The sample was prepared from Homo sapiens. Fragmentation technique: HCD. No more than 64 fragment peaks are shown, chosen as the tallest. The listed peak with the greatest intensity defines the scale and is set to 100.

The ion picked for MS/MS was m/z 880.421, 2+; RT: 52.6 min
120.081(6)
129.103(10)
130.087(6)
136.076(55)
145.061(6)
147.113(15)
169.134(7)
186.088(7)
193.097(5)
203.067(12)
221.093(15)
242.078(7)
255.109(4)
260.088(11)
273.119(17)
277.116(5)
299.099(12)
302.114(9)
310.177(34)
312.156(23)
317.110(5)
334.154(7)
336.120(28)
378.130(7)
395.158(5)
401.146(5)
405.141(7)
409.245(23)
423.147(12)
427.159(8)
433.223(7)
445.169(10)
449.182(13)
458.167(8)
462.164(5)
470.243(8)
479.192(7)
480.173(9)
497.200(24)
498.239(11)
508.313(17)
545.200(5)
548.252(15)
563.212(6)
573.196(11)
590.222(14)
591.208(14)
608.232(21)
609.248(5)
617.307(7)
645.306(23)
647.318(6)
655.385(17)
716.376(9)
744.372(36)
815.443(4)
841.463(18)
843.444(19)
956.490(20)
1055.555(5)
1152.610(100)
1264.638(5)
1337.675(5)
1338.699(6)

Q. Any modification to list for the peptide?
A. No, none to report.

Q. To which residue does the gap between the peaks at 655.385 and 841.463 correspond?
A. A residue mass of 186.079, that of tryptophan (W), matches the observed gap of 186.078.

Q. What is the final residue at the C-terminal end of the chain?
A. It is lysine (K).

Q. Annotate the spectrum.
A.
147.113,y1 +K
310.177,y2 +Y
409.245,y3 +V
508.313,y4 +V
655.385,y5 +F
841.463,y6 +W
956.490,y7 +D
1055.555,y8 +V
1152.610,y9 +P
221.093,b2 +YG
336.120,b3 +D
480.173,b5 +SG
608.232,b6 +Q
129.103,y1-H2O
130.087,y1-NH3
405.141,b4-H2O
462.164,b5-H2O
590.222,b6-H2O
591.208,b6-NH3
193.097,a2
145.061,int SG
186.088,int GQ
203.067,int DS
242.078,int GDS-H2O
255.109,int SGQ-H2O
260.088,int GDS
273.119,int SGQ
302.114,int DW
312.156,int PVD
317.110,int GDSG
334.154,int WF
433.223,int WFV
449.182,int DWF
498.239,int PVDW
548.252,int VDWF
645.306,int PVDWF
744.372,int PVDWFV
120.081,imm(F)
136.076,imm(Y)

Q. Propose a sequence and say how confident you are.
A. YGDSGQPVDWFVVYK
Probability: 99%

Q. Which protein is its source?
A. Deoxyribonuclease-2-alpha (DNASE2, O00115), residues 20 to 34.

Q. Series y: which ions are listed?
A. y1, y2, y3, y4, y5, y6, y7, y8 and y9.

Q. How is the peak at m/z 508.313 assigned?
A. The m/z 508.313 peak is y4, meaning the last 4 residues (VVYK), charge 1+.

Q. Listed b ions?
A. b2, b3, b5 and b6.